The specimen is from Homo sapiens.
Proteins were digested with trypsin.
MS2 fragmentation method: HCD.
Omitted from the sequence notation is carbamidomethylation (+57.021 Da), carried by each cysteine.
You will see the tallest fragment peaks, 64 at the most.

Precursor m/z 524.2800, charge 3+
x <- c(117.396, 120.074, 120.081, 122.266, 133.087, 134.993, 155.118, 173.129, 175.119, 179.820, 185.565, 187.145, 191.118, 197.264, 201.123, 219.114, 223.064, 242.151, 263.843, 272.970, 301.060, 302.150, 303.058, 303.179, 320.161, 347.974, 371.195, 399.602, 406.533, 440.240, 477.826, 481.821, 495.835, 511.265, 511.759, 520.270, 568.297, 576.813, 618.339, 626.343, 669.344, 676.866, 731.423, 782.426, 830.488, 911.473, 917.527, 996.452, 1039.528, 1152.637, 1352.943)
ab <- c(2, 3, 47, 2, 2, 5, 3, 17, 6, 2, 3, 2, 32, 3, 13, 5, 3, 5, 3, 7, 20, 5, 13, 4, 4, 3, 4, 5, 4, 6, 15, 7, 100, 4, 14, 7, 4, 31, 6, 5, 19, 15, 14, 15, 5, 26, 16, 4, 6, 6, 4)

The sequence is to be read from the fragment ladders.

Neutral precursor mass: 1569.818 Da, from m/z 524.2800 at charge 3+.

Stepping through the y ions from the C-terminus, beginning from water plus a proton (19.018):
y1 175.119: +156.101 = R
y2 303.179: +128.060 = Q
y3 440.240: +137.061 = H
y4 568.297: +128.057 = Q
y5 669.344: +101.047 = T
y6 782.426: +113.082 = L/I
y7 911.473: +129.047 = E
y8 1039.528: +128.055 = Q
The whole peptide (MH+) lies 531.30 above the last y ion, matching an open gap

Reading from the N-terminal end, the b series starts at a proton (1.007):
b2 219.114: +218.107 = a mass that would fit A + F
b3 320.161: +101.047 = T

The complement of y 1039.528 lies 212.14 from b 320.161: a mass that would fit L/I + V

From these steps alone: [218.107]T[212.14]QELTQHQR. Read L as L or I.

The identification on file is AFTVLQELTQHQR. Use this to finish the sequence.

AF accounts for the 218.107 gap (calc. 218.106).
VL accounts for the 212.14 gap (calc. 212.152).
Its calculated mass is 1569.826 Da, and the precursor gives 1569.818.

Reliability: 90%
What each peak is: 175.119 (y1), 303.179 (y2), 440.240 (y3), 568.297 (y4), 669.344 (y5), 782.426 (y6), 911.473 (y7), 1039.528 (y8), 520.270 (y8(2+)), 576.813 (y9(2+)), 626.343 (y10(2+)), 676.866 (y11(2+)), 219.114 (b2), 320.161 (b3), 511.265 (y8-H2O(2+)), 511.759 (y8-NH3(2+)), 302.150 (b3-H2O), 191.118 (a2), 173.129 (int TV-CO), 201.123 (int TV), 242.151 (int LQ), 371.195 (int LQE), 120.081 (Imm-F)